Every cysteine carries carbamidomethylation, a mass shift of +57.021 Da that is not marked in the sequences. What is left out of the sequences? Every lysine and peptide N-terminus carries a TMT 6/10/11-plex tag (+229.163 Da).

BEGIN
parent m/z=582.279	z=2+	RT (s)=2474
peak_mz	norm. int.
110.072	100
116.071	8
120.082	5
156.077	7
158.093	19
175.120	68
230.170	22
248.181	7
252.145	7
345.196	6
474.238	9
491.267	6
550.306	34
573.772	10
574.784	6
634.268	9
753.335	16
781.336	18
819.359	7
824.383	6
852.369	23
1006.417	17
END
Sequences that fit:
1. DECFAHR (high, 99%)
Modifications: only the fixed ones
Calculated mass: 1162.5392 Da
Intensity explained: 71%
Backbone bonds with an ion: 6 of 6
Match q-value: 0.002
Protein match: Extracellular matrix protein 1 (ECM1, A0ABI7ZTE5)
Position in protein: 381-387
Species: Felis catus
Precursor neutral mass: 1162.543 Da
Identified fragments:
- 110.072: immonium H
- 120.082: immonium F
- 158.093: y1-NH3
- 175.120: y1
- 230.170: tag ion
- 345.196: b1
- 474.238: b2
- 634.268: b3
- 781.336: b4
- 819.359: y6
- 824.383: a5
- 852.369: b5

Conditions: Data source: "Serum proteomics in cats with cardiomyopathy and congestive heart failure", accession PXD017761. Source species: Felis catus. Conditions of this sample: material: serum. Cleaved with trypsin. The spectra were recorded on Q Exactive.